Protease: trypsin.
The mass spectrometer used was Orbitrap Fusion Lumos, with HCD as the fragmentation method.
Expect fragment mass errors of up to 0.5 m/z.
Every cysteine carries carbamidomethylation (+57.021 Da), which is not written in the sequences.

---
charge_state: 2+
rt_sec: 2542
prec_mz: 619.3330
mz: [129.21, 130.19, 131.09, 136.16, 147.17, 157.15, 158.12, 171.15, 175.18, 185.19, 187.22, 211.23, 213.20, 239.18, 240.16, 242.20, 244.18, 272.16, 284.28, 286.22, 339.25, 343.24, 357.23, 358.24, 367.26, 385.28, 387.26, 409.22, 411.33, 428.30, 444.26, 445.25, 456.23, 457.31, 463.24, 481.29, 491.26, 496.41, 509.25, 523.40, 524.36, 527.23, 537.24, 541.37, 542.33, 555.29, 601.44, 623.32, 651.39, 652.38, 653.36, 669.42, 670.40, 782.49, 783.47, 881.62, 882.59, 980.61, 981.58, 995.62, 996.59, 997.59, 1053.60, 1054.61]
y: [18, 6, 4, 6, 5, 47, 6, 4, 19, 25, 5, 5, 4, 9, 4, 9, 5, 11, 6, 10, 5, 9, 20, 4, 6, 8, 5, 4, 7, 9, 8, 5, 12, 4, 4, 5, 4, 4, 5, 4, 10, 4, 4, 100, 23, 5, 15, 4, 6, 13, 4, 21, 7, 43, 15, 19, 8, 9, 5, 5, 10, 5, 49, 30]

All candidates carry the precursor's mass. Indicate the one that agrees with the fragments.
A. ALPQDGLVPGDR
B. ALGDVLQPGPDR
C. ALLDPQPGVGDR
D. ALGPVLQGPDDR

Answer: B
Counting the matched b and y ions gives 6 for A, 14 for B, 4 for C and 7 for D.

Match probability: 99%
Identified fragments: 175.18 -> y1, 387.26 -> y3, 444.26 -> y4, 541.37 -> y5, 669.42 -> y6, 782.49 -> y7, 881.62 -> y8, 996.59 -> y9, 1053.60 -> y10, 185.19 -> b2, 242.20 -> b3, 357.23 -> b4, 456.23 -> b5, 272.16 -> y2-H2O, 523.40 -> y5-H2O, 524.36 -> y5-NH3, 651.39 -> y6-H2O, 652.38 -> y6-NH3, 339.25 -> b4-H2O, 157.15 -> a2, 428.30 -> a5, 358.24 -> b4 M+1, 457.31 -> b5 M+1, 542.33 -> y5 M+1, 653.36 -> y6-NH3 M+1, 670.40 -> y6 M+1, 783.47 -> y7 M+1, 882.59 -> y8 M+1, 997.59 -> y9 M+1, 1054.61 -> y10 M+1